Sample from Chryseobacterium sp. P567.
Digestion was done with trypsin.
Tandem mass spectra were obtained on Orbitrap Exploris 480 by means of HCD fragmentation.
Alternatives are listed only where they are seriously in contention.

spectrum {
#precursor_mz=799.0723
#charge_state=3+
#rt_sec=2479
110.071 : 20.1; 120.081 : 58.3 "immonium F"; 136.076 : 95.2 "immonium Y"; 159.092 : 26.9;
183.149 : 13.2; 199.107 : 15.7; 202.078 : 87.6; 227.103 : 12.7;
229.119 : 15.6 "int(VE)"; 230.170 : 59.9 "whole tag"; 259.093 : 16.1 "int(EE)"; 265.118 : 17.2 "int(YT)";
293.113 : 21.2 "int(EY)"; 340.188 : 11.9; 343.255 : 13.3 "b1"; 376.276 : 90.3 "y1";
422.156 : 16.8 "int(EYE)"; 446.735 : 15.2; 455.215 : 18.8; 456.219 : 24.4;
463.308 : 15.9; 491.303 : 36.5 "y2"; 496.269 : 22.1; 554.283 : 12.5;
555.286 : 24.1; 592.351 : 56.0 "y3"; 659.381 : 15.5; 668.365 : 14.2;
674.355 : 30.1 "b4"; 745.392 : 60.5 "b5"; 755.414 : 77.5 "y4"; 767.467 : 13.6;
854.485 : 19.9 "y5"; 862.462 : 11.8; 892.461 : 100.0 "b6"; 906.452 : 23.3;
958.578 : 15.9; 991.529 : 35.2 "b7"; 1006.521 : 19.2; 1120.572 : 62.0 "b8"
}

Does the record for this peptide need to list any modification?
Yes. To report: a TMT 6/10/11-plex tag on the N-terminus and a TMT 6/10/11-plex tag on K16.

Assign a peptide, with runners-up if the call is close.
(+229.16)-ISEDAFVEYEEVYTDK(+229.16)
Estimated confidence: 99%

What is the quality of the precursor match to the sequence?
Using the theoretical m/z of 799.0701, one obtains an error of +2.8 ppm.